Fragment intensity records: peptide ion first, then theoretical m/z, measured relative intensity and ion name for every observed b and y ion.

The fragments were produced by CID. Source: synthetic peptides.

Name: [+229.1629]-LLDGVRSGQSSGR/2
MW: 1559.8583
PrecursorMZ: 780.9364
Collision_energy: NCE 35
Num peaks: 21
319.172 1 y3
343.254 8 b1
406.204 1 y4
456.338 6 b2
495.757 53 y10^2+
553.271 2 y11^2+
571.365 100 b3
578.338 1 b9^2+
591.284 4 y6
609.813 4 y12^2+
628.387 2 b4
665.370 1 b11^2+
678.317 10 y7
693.881 19 b12^2+
727.455 9 b5
834.418 23 y8
883.556 4 b6
970.588 1 b7
990.508 60 y10
1105.534 1 y11
1386.754 6 b12

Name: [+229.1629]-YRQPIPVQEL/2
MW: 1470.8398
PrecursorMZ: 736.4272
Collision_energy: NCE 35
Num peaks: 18
389.203 4 y3
393.234 3 b1
444.269 13 b5^2+
492.795 14 b6^2+
542.329 17 b7^2+
549.335 8 b2
585.324 32 y5
606.359 69 b8^2+
670.880 100 b9^2+
677.393 7 b3
698.408 1 y6
774.446 2 b4
795.461 3 y7
887.530 79 b5
923.520 1 y8
1079.621 6 y9
1083.651 18 b7
1211.710 7 b8

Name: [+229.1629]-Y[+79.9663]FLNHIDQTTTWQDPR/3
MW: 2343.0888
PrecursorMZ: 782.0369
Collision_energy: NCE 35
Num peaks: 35
272.172 25 y2
473.200 3 b1
492.731 11 b5^2+
502.743 2 y8^2+
515.257 1 y4
549.273 6 b6^2+
566.773 1 y9^2+
606.786 11 b7^2+
620.268 2 b2
624.286 1 y10^2+
670.816 4 b8^2+
680.828 2 y11^2+
701.337 4 y5
721.339 10 b9^2+
733.352 14 b3
749.358 9 y12^2+
771.863 1 b10^2+
802.384 4 y6
806.379 2 y13^2+
822.387 2 b11^2+
847.395 5 b4
903.432 4 y7
915.427 2 b12^2+
936.455 2 y15^2+
979.456 7 b13^2+
984.454 4 b5
1004.480 4 y8
1036.969 100 b14^2+
1085.496 1 b15^2+
1097.538 3 b6
1132.538 4 y9
1212.565 2 b7
1247.565 6 y10
1340.624 1 b8
1360.649 1 y11

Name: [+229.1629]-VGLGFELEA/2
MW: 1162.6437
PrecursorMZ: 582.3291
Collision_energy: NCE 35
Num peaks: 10
219.098 16 y2
329.239 11 b1
332.182 11 y3
461.224 16 y4
499.344 11 b3
556.366 5 b4
703.434 42 b5
832.477 84 b6
835.420 11 y8
945.561 100 b7

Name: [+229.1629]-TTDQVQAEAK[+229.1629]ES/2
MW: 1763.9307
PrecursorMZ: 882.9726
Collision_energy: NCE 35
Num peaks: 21
331.218 6 b1
432.266 6 b2
545.801 3 y8^2+
547.292 100 b3
592.350 11 y3
663.387 38 y4
675.351 27 b4
765.930 54 b10^2+
774.419 30 b5
792.430 16 y5
830.451 97 b11^2+
863.467 24 y6
902.478 16 b6
973.515 19 b7
991.526 23 y7
1090.594 15 y8
1102.558 27 b8
1173.595 9 b9
1218.653 56 y9
1333.680 6 y10
1434.727 8 y11

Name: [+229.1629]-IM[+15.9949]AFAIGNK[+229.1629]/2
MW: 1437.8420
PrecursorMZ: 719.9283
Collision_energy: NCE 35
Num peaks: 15
343.254 47 b1
376.276 20 y1
490.319 36 y2
547.340 100 y3
548.805 17 y8^2+
561.327 16 b3
660.424 58 y4
708.395 19 b4
731.461 47 y5
779.432 32 b5
878.530 42 y6
892.516 40 b6
949.567 41 y7
1063.581 9 b8
1096.602 31 y8

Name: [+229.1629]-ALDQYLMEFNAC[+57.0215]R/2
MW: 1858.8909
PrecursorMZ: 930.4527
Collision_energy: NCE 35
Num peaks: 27
301.207 12 b1
335.150 3 y2
406.187 3 y3
414.291 15 b2
464.194 1 y7^2+
520.230 6 y4
529.318 100 b3
602.268 2 y9^2+
657.377 25 b4
666.297 2 y10^2+
667.298 40 y5
723.811 3 y11^2+
780.353 2 y12^2+
796.341 33 y6
820.440 39 b5
933.524 12 b6
1040.465 25 y8
1064.565 25 b7
1193.607 36 b8
1203.529 21 y9
1331.587 75 y10
1340.676 6 b9
1446.614 20 y11
1454.719 5 b10
1525.756 7 b11
1559.698 13 y12
1685.786 6 b12

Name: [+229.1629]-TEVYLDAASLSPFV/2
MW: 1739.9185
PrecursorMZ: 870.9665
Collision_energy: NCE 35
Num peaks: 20
265.155 4 y2
362.207 50 y3
449.239 81 y4
460.260 2 b2
559.329 4 b3
562.324 3 y5
649.356 15 y6
720.393 6 y7
722.392 3 b4
791.430 3 y8
835.476 8 b5
906.457 2 y9
950.503 4 b6
1019.541 2 y10
1021.540 6 b7
1092.578 31 b8
1179.609 11 b9
1182.604 4 y11
1292.694 99 b10
1379.726 100 b11

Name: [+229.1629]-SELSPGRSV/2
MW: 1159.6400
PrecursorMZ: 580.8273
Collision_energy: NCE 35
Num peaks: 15
205.118 4 y2
317.202 14 b1
361.219 2 y3
418.241 12 y4
422.730 20 y8^2+
446.245 51 b2
478.772 100 b7^2+
515.294 23 y5
522.288 42 b8^2+
559.329 33 b3
602.326 22 y6
646.361 92 b4
715.410 52 y7
800.435 12 b6
844.452 14 y8

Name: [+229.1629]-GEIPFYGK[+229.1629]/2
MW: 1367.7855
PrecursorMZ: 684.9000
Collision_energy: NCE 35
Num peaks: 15
287.192 3 b1
376.276 5 y1
416.234 58 b2
420.744 1 y5^2+
433.297 12 y2
529.318 56 b3
596.361 12 y3
626.371 3 b4
743.429 5 y4
773.440 5 b5
840.482 100 y5
936.503 7 b6
953.566 16 y6
993.524 2 b7
1082.608 2 y7